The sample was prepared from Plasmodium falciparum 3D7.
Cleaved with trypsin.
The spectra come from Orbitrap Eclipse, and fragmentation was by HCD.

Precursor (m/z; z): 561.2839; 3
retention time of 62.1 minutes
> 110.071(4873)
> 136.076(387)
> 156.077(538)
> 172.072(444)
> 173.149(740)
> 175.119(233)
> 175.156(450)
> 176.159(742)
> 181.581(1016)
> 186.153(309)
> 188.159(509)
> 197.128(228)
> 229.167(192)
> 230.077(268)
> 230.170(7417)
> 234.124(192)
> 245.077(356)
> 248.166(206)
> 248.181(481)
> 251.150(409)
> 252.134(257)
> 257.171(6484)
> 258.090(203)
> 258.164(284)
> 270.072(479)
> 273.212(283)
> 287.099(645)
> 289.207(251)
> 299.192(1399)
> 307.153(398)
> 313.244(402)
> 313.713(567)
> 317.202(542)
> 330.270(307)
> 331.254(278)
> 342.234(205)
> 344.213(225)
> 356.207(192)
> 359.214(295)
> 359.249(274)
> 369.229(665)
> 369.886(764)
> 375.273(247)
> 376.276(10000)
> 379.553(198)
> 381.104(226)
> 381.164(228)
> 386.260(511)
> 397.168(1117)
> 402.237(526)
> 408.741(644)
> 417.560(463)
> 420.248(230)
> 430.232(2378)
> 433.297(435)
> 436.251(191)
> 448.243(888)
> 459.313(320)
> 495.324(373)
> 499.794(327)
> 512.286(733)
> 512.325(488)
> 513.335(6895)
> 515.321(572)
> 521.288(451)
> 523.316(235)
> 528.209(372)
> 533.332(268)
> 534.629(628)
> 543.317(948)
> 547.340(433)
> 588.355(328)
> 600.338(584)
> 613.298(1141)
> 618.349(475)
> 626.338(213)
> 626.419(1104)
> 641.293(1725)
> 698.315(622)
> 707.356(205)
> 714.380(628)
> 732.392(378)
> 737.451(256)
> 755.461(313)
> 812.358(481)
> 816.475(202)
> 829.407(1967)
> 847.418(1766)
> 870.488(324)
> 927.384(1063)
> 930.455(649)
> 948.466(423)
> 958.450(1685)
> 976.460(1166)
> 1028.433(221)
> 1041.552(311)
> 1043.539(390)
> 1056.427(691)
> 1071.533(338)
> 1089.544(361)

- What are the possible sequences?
  (tmt)-S(ph)MIGNDELHK(tmt)
Certainty: 99%
Other possibilities: none

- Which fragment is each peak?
  m/z 110.071: immonium H
m/z 172.072: int. GN
m/z 230.077: int. ND
m/z 230.170: intact tag
m/z 245.077: int. DE
m/z 251.150: int. LH
m/z 257.171: y2^2+
m/z 287.099: int. GND
m/z 313.713: y3^2+
m/z 359.249: y1-NH3
m/z 369.229: y4-H2O^2+
m/z 376.276: y1
m/z 397.168: b1
m/z 430.232: b2-H3PO4
m/z 495.324: y2-H2O
m/z 513.335: y2
m/z 528.209: b2
m/z 543.317: b3-H3PO4
m/z 600.338: b4-H3PO4
m/z 613.298: a3
m/z 626.419: y3
m/z 641.293: b3
m/z 698.315: b4
m/z 714.380: b5-H3PO4
m/z 737.451: y4-H2O
m/z 755.461: y4
m/z 812.358: b5
m/z 829.407: b6-H3PO4
m/z 870.488: y5
m/z 927.384: b6
m/z 958.450: b7-H3PO4
m/z 1028.433: a7
m/z 1041.552: y7
m/z 1056.427: b7
m/z 1071.533: b8-H3PO4

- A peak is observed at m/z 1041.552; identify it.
  The identity of the m/z 1041.552 peak is y7: the last 7 residues (GNDELHK), charge 1+.